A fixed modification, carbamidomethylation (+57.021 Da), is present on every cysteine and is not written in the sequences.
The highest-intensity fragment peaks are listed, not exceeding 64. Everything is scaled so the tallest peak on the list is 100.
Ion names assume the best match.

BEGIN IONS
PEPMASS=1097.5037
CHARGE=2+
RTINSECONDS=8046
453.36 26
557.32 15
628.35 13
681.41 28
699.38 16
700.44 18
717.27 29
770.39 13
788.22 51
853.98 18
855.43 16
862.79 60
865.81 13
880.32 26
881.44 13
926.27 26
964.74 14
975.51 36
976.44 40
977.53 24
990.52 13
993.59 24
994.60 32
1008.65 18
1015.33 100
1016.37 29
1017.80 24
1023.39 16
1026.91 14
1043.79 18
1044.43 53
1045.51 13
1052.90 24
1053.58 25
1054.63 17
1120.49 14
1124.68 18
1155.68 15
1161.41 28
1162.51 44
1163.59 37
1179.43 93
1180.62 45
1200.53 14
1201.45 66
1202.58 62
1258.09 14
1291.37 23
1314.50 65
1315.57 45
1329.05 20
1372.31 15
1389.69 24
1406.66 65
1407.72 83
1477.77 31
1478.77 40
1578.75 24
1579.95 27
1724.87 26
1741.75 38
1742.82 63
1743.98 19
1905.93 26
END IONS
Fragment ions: 453.36 -> y4, 788.22 -> y7, 1015.33 -> y9, 1201.45 -> y10, 1314.50 -> y11, 1477.77 -> y12, 880.32 -> b8, 993.59 -> b9, 1179.43 -> b10, 1406.66 -> b12, 1741.75 -> b15, 770.39 -> y7-H2O, 1161.41 -> b10-H2O, 1389.69 -> b12-NH3, 1724.87 -> b15-NH3, 699.38 -> b7-H2O or y6-H2O, 717.27 -> y6 or b7, 1578.75 -> y13 or b14, 881.44 -> b8+i, 1016.37 -> y9+i, 1180.62 -> b10+i, 1202.58 -> y10+i, 1315.57 -> y11+i
Leading candidate: DIDNTGTYLWNIATYYEAA (very likely)
PTMs: none
Formula: C100H140N22O34
Calculated monoisotopic mass: 2192.9902 Da
Intensity explained: 47%
From protein: Uncharacterized serine-rich protein C1E8.05 (SPBC1E8.05, O42970)
Protein positions: 69-87
Precursor neutral mass: 2192.993 Da

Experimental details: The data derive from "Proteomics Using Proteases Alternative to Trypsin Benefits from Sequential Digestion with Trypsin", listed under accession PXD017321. This one is from Schizosaccharomyces pombe OY26. Experimental condition: strain: oy26; material: whole cell lysate; extract: in-gel digest with AspN. The digestion used Asp-N. Recorded with CID fragmentation (instrument: LTQ Orbitrap Elite). Fragments were measured at unit resolution, so match them within 0.5 m/z.